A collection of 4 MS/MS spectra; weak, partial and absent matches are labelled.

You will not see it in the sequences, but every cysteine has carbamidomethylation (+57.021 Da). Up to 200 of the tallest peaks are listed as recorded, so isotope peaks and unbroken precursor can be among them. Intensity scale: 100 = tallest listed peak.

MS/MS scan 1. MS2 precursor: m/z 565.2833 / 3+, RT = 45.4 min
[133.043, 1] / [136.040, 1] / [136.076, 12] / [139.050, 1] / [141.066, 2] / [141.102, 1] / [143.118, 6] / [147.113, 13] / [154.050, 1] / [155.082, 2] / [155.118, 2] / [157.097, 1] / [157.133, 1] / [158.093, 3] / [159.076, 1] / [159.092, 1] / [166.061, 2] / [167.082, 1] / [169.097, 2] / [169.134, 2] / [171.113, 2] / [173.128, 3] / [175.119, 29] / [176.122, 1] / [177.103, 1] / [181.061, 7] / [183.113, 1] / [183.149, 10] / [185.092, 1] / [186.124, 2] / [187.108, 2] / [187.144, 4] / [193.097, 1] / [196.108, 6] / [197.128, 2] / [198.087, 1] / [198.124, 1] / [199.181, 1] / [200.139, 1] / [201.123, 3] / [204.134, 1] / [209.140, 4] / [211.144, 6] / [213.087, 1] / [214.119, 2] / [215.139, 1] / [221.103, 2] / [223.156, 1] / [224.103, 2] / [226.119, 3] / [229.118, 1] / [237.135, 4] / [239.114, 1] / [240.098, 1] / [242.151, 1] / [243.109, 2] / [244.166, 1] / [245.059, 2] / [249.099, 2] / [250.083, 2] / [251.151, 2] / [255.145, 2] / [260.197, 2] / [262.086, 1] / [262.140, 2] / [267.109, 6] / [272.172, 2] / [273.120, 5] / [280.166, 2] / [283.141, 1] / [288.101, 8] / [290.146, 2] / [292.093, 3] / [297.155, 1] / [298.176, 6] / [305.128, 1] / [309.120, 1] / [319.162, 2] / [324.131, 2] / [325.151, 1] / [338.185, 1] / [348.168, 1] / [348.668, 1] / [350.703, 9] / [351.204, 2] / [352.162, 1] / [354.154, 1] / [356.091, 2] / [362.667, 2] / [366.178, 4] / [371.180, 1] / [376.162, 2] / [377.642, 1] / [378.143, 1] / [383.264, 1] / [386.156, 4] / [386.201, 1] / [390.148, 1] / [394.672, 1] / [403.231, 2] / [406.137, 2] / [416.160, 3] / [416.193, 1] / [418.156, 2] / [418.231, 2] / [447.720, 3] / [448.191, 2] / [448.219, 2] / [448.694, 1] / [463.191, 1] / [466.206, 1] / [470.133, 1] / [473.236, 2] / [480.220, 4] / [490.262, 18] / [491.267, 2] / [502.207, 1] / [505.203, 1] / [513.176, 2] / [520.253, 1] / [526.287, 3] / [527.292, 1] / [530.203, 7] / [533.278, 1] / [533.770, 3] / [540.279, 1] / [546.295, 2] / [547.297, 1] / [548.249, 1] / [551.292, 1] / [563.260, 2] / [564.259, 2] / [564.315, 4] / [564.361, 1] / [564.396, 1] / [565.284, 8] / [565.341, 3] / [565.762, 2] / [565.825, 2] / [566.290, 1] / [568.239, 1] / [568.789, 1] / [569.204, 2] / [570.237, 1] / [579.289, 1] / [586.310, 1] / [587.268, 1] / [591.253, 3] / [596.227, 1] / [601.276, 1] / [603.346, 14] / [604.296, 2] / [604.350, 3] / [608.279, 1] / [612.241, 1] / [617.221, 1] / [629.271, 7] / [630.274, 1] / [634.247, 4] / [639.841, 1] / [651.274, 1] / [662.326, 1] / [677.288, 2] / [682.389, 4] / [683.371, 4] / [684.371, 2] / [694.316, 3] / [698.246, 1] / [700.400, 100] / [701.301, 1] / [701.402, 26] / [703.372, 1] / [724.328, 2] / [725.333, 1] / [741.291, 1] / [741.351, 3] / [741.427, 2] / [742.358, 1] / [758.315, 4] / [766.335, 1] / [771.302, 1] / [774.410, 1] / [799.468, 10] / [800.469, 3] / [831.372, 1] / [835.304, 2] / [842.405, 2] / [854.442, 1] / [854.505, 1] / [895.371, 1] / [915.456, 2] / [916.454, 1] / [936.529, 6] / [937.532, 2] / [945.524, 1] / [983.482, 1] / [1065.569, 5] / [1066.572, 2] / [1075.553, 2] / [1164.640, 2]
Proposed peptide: [Acetyl]-NMQNVEHVPLSLDR
Chance of being right: 0.99
Alternative assignments: n/a
Molecular formula: C71H116N22O24S
Observed mass: 1692.828 Da
Order not fixed by the main ion series: N1-M2
Assignments:
158.09: y1-NH3
169.13: internal VP-CO
173.13: internal LS-CO
175.12: y1
176.12: y1+i
183.11: internal LS-H2O
183.15: internal PL-CO
186.12: internal NV-CO
197.13: internal VP
201.12: internal LS
209.14: internal HV-CO
211.14: internal PL
214.12: internal NV
229.12: internal VE
237.14: internal HV
239.11: internal EH-CO
243.11: internal QN
249.10: internal EH-H2O
267.11: internal EH
273.12: y2-NH3
280.17: internal PLS-H2O
288.10: b2
290.15: y2
298.18: internal PLS
348.17: internal VEH-H2O
350.70: y6^2
351.20: y6^2+i
366.18: internal VEH
386.20: y3-NH3
403.23: y3
416.16: b3
448.19: b7^2
448.69: b7^2+i
473.24: y4-NH3
480.22: internal NVEH
490.26: y4
491.27: y4+i
502.21: a4
513.18: b4-NH3
526.29: internal PLSLD
527.29: internal PLSLD+i
530.20: b4
565.28: p^3
601.28: a5
603.35: y5
604.35: y5+i
612.24: b5-NH3
629.27: b5
630.27: b5+i
639.84: y11^2
682.39: y6-H2O
683.37: y6-NH3
684.37: y6-NH3+i
700.40: y6
701.40: y6+i
741.29: b6-NH3
758.32: b6
799.47: y7
800.47: y7+i
895.37: b7
936.53: y8
937.53: y8+i
1065.57: y9
1066.57: y9+i
1164.64: y10

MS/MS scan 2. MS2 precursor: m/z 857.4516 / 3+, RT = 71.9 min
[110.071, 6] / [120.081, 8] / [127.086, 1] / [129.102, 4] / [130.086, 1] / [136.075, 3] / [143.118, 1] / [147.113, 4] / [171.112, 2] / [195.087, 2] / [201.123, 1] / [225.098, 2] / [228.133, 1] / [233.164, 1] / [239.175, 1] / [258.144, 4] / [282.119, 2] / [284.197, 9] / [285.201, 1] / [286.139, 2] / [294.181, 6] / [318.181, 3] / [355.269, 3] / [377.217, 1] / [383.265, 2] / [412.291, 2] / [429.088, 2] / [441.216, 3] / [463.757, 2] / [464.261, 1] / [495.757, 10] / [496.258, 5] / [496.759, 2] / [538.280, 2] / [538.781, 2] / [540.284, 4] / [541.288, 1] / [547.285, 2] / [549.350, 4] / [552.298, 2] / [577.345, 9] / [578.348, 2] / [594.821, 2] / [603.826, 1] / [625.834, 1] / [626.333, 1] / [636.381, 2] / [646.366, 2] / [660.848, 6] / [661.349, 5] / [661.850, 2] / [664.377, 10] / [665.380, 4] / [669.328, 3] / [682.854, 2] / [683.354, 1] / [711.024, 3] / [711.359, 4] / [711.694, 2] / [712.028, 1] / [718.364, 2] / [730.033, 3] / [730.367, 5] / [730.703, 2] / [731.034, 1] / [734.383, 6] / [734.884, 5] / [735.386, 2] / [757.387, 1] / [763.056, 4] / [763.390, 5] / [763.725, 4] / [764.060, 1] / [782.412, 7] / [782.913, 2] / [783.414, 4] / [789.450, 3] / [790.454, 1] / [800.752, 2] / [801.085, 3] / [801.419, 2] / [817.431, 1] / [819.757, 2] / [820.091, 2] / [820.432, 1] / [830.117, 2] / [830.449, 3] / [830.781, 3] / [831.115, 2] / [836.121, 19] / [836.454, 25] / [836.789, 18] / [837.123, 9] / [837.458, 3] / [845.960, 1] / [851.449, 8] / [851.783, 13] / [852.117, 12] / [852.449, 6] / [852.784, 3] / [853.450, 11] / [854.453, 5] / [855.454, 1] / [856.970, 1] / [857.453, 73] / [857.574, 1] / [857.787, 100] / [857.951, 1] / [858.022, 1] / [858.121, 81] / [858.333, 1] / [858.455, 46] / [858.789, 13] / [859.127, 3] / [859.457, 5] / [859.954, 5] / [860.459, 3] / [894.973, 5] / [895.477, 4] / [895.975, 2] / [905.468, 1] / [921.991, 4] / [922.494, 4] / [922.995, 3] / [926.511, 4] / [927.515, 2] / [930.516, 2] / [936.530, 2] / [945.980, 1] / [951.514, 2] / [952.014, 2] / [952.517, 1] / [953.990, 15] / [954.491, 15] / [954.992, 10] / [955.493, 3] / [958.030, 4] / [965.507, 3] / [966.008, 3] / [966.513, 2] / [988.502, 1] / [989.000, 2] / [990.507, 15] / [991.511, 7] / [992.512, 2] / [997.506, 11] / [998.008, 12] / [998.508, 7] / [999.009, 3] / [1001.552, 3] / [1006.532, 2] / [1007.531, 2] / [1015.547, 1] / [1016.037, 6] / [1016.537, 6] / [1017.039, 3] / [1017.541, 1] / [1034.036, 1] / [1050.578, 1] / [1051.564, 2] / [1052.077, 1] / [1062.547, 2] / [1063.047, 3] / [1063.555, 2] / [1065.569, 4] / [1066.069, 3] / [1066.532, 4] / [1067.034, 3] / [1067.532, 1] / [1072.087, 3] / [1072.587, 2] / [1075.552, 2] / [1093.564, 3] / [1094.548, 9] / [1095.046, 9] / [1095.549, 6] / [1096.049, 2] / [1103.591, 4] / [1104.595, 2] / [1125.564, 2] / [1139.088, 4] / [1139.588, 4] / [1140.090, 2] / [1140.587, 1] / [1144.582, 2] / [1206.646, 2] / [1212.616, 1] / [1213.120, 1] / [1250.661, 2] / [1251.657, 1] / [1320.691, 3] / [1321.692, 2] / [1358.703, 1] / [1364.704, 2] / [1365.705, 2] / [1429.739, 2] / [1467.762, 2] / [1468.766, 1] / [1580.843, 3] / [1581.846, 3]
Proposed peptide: LGLVGHSPSSASLNFLHALEVM[Oxidation]FK
Chance of being right: 0.99
Alternative assignments: n/a
Molecular formula: C117H184N30O33S
Observed mass: 2569.333 Da
Order not fixed by the main ion series: G5-H6, S9-A11
Assignments:
110.07: H immonium
120.08: F immonium
129.10: y1-H2O
130.09: y1-NH3
143.12: a2
147.11: y1
171.11: b2
195.09: internal GH
201.12: internal SL
225.10: internal HS
228.13: internal LN
282.12: internal GHS
284.20: b3
285.20: b3+i
294.18: y2
355.27: a4
377.22: y3-CH4SO
383.27: b4
441.22: y3
463.76: y8-CH4SO^2
464.26: y8-CH4SO^2+i
495.76: y8^2
496.26: y8^2+i
496.76: y8^2+2i
538.28: b12-H2O^2
538.78: b12-H2O^2+i
540.28: y4
541.29: y4+i
547.29: b12^2
549.35: a6
552.30: y9^2
577.35: b6
578.35: b6+i
594.82: b13-H2O^2
603.83: b13^2
625.83: y10^2
626.33: y10^2+i
636.38: a7
646.37: b7-H2O
660.85: b14^2
661.35: b14^2+i
661.85: b14^2+2i
664.38: b7
665.38: b7+i
669.33: y5
682.85: y11^2
683.35: y11^2+i
734.38: b15^2
734.88: b15^2+i
735.39: b15^2+2i
763.06: y21^3
763.39: y21^3+i
763.73: y21^3+2i
764.06: y21^3+3i
782.41: y6
783.41: y6+i
789.45: y7-CH4SO
790.45: y7-CH4SO+i
800.75: y22^3
801.09: y22^3+i
801.42: y22^3+2i
819.76: y23^3
820.09: y23^3+i
820.43: y23^3+2i
836.12: p-CH4SO^3
836.45: p-CH4SO^3+i
836.79: p-CH4SO^3+2i
837.12: p-CH4SO^3+3i
851.45: p-H2O^3
851.78: p-H2O^3+i
852.12: p-H2O^3+2i
852.45: p-H2O^3+3i
853.45: y7
854.45: y7+i
855.45: y7+2i
857.45: p^3
857.79: p^3+i
858.12: p^3+2i
858.46: p^3+3i
894.97: b18^2
895.48: b18^2+i
895.98: b18^2+2i
905.47: y16^2
921.99: y17-CH4SO^2
922.49: y17-CH4SO^2+i
923.00: y17-CH4SO^2+2i
926.51: y8-CH4SO
927.52: y8-CH4SO+i
951.51: b19^2
952.01: b19^2+i
952.52: b19^2+2i
953.99: y17^2
954.49: y17^2+i
954.99: y17^2+2i
955.49: y17^2+3i
965.51: y18-CH4SO^2
966.01: y18-CH4SO^2+i
966.51: y18-CH4SO^2+2i
989.00: y18-NH3^2
990.51: y8
991.51: y8+i
992.51: y8+2i
997.51: y18^2
998.01: y18^2+i
998.51: y18^2+2i
999.01: y18^2+3i
1006.53: b11
1007.53: b20-NH3^2
1016.04: b20^2
1016.54: b20^2+i
1017.04: b20^2+2i
1017.54: b20^2+3i
1062.55: y20-CH4SO^2
1063.05: y20-CH4SO^2+i
1063.56: y20-CH4SO^2+2i
1065.57: b21^2
1066.07: b21^2+i
1075.55: b12-H2O
1093.56: b12
1094.55: y20^2
1095.05: y20^2+i
1095.55: y20^2+2i
1096.05: y20^2+3i
1103.59: y9
1104.60: y9+i
1139.09: b22^2
1139.59: b22^2+i
1140.09: b22^2+2i
1140.59: b22^2+3i
1206.65: b13
1212.62: b23^2
1213.12: b23^2+i
1250.66: y10
1251.66: y10+i
1320.69: b14
1321.69: b14+i
1364.70: y11
1365.71: y11+i
1467.76: b15
1468.77: b15+i
1580.84: b16
1581.85: b16+i

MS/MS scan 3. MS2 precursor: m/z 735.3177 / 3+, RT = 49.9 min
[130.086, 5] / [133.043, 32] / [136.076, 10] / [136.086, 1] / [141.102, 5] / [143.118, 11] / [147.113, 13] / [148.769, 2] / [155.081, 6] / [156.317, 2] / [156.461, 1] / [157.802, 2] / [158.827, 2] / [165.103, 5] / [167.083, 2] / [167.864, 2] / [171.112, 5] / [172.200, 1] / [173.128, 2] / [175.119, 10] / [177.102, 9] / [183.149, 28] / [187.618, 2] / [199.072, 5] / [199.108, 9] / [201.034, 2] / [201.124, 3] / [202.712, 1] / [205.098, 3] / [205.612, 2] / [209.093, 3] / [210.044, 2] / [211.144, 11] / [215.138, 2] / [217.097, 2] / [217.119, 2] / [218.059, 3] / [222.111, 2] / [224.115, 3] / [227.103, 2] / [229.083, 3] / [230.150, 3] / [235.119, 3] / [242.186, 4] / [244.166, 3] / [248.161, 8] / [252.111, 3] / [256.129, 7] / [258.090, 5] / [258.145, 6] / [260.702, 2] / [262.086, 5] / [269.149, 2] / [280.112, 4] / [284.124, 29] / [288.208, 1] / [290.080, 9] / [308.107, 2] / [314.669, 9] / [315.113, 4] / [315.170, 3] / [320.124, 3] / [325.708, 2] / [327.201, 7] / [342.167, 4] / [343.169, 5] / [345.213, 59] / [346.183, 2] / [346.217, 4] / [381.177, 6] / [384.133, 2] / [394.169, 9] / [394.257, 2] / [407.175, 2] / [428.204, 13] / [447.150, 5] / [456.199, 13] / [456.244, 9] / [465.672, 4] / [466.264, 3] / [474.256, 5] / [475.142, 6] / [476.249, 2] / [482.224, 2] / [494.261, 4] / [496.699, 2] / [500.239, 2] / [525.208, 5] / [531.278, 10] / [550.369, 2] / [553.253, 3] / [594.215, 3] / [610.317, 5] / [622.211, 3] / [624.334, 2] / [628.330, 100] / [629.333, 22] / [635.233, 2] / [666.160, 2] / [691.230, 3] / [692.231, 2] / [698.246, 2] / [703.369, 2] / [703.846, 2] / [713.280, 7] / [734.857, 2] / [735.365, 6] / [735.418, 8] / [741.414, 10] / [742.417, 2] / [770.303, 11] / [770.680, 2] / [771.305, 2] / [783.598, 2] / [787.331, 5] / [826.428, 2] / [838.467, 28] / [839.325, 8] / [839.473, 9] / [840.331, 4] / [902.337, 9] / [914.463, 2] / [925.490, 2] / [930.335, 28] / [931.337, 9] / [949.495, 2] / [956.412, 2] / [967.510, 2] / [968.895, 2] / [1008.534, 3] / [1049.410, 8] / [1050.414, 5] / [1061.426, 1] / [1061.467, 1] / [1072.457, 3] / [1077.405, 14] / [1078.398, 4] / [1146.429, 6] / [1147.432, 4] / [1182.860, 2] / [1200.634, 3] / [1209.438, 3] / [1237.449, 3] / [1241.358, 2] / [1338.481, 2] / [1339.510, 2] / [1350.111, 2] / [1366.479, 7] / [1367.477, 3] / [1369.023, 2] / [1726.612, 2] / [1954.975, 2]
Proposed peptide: GFNHPCGCFCEPLPGEPTK
Chance of being right: 0.99
Alternative assignments: n/a
Molecular formula: C95H138N26O29S3
Observed mass: 2202.931 Da
Order not fixed by the main ion series: G1-F2, N3-H4
Assignments:
130.09: y1-NH3
133.04: C(cam) immonium
147.11: y1
155.08: internal PG
171.11: internal PT-CO
177.10: a2
183.15: internal PL-CO
199.11: internal PT
205.10: b2
209.09: internal EP-H2O
211.14: internal PL
218.06: internal CG
224.12: internal NH-CO
227.10: internal EP
230.15: y2-H2O
235.12: internal HP
248.16: y2
252.11: internal NH
258.09: internal PC
262.09: internal CE-CO
280.11: internal CF-CO
284.12: internal PGE
290.08: internal CE
308.11: internal CF
314.67: y6^2
315.11: internal PCG
315.17: y6^2+i
327.20: y3-H2O
345.21: y3
346.22: y3+i
381.18: internal PGEP
428.20: a4
456.20: b4
456.24: y4-H2O
465.67: b8^2
474.26: y4
475.14: internal PCGC
482.22: internal PGEPT
494.26: internal PLPGE
531.28: y5
553.25: b5
610.32: y6-H2O
622.21: internal PCGCF
628.33: y6
629.33: y6+i
713.28: b6
741.41: y7
742.42: y7+i
770.30: b7
771.31: b7+i
838.47: y8
839.47: y8+i
902.34: a8
930.34: b8
931.34: b8+i
949.50: y9-H2O
967.51: y9
1049.41: a9
1050.41: a9+i
1077.41: b9
1338.48: a11
1366.48: b11
1367.48: b11+i

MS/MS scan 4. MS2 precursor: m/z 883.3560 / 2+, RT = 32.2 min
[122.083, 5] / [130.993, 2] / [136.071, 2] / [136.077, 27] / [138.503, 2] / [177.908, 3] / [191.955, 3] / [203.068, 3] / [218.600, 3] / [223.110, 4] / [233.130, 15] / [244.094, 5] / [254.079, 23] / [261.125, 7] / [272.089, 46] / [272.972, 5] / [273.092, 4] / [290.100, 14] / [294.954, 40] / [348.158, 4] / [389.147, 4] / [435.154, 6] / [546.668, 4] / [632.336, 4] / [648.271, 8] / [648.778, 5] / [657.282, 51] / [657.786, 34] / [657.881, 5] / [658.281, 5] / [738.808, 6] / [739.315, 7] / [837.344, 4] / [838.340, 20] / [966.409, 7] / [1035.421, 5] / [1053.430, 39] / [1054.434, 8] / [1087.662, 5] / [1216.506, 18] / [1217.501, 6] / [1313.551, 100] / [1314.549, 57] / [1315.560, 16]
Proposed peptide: DSSYPYSQSDQ[Deamidated]SMNR
Chance of being right: 0.50
Alternative assignments: DSSYPYSQSDQSMN[Deamidated]R - 0.45; DSSYPYSQ[Deamidated]SDQSMNR - 0.05
Observed mass: 1764.697 Da
Assignments (top candidate):
136.08: Y immonium
203.07: b2
233.13: internal YP-CO
261.13: internal YP
272.09: b3-H2O
273.09: b3-H2O+i
290.10: b3
348.16: internal SYP
435.15: b4-H2O
648.27: y11-H2O^2
648.78: y11-H2O^2+i
657.28: y11^2
657.79: y11^2+i
738.81: y12^2
739.32: y12^2+i
838.34: y7
966.41: y8
1035.42: y9-H2O
1053.43: y9
1054.43: y9+i
1216.51: y10
1217.50: y10+i
1313.55: y11
1314.55: y11+i
1315.56: y11+2i

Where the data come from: Species of origin: Homo sapiens. Proteolysis: trypsin. The peptide ions were fragmented by HCD.